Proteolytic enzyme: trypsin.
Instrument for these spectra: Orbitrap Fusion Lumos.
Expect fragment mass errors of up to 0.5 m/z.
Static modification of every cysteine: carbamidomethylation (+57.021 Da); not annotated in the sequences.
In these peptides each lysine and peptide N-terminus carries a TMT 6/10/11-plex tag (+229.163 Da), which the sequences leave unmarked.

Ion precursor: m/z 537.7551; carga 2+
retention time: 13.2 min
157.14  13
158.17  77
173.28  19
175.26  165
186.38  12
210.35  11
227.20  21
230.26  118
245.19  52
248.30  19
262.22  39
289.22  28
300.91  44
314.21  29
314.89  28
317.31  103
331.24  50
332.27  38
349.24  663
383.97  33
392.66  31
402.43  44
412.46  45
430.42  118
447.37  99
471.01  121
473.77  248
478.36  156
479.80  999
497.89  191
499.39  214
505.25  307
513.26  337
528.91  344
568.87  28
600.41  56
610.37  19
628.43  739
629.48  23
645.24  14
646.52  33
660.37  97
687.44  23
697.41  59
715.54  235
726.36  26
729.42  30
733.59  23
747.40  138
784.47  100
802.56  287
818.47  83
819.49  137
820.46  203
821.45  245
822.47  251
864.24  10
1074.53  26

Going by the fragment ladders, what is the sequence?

Converting the precursor at m/z 537.7551 (2+) to neutral mass gives 1073.496 Da.

y series, C-terminal end first, starting from the mass of water plus a proton (19.018):
y1 175.26: +156.24 = R
y2 262.22: +86.96 = S
y3 349.24: +87.02 = S
y4 478.36: +129.12 = E
Difference between MH+ and the last y ion: 596.14 = a gap of unknown composition

b series, read from the N-terminus, beginning at a proton (1.007):
b1 317.31: +316.30 = S with the terminal +229.16
b2 430.42: +113.11 = L/I
b? 726.36: +295.94 = a gap of unknown composition
Last b ion to MH+ minus water: 330.13 = a gap of unknown composition

From b 430.42, y 478.36 and the neutral mass: 166.73 = a gap of unknown composition

So far the sequence reads SL[166.73 Da]ESSR, with masses in place of the unread parts. Any L could be I.

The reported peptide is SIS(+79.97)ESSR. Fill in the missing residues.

166.73: S(+79.97), 166.998 by calculation
The peptide's calculated mass is 1073.496 Da.

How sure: firm
Ion assignments:
y1-NH3: 158.17
y1: 175.26
y2-NH3: 245.19
y2: 262.22
a1: 289.22
y5-H2O++: 314.21
b1: 317.31
y3-H2O: 331.24
y3: 349.24
a2: 402.43
b2-H2O: 412.46
b2: 430.42
y4: 478.36
b3-H3PO4: 499.39
prec-H2O++: 528.91
b4-H3PO4: 628.43
b4-H3PO4 M+1: 629.48
y6-H3PO4: 660.37
b5-H3PO4: 715.54
b4: 726.36
b6-H3PO4: 802.56